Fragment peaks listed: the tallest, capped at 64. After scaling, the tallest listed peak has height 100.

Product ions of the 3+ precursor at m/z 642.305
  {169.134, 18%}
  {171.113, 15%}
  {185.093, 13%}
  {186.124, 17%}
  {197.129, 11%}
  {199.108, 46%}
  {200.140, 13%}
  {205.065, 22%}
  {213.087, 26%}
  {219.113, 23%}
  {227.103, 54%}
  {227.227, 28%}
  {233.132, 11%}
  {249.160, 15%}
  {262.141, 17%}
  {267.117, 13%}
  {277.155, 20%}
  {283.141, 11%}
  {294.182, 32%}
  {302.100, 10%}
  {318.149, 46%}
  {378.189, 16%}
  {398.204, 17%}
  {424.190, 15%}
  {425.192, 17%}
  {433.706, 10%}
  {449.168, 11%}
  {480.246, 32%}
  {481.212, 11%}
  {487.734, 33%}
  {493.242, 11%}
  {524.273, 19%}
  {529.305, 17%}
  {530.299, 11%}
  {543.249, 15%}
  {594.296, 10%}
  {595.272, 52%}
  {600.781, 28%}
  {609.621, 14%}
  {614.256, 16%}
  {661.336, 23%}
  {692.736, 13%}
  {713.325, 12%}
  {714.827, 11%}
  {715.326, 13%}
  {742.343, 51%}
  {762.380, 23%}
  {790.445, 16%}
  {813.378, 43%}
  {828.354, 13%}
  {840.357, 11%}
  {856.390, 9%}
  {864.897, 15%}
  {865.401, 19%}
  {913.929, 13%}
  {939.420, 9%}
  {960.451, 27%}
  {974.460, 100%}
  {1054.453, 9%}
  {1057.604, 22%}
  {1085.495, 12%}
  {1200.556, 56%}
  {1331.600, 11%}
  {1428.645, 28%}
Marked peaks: y(8) = 974.460 | y(10) = 1200.556 | b(3) = 318.149 | y(8)^2 = 487.734 | y(10)^2 = 600.781 | y(5) = 661.336 | y(6) = 762.380 | y(4) = 524.273 | y(2) = 262.141 | internal PDTHY = 614.256 | b(2) = 171.113 | y(9)-H2O^2 = 543.249 | internal M(ox)LY = 424.190 | y(9)-H2O = 1085.495 | internal PDTHYV = 713.325 | b(5)-CH4SO = 530.299 | internal GM(ox)LY = 481.212 | y(11) = 1331.600 | b(5) = 594.296
ID: LGM(ox)LYMPEPDTHYVDK (probable, 90%)
PTMs: oxidation on M3
Formula: C86H129N19O27S2
Explained intensity: 34%
Protein match: NADH dehydrogenase [ubiquinone] 1 alpha subcomplex subunit 10, mitochondrial (ndufa10, Q6PBM0)
Organism: Danio rerio
Precursor neutral mass: 1923.893 Da

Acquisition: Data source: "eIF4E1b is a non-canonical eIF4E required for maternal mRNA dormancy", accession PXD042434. The sample analysed here came from Danio rerio. Proteolysis was carried out with trypsin. MS/MS fragmentation: HCD.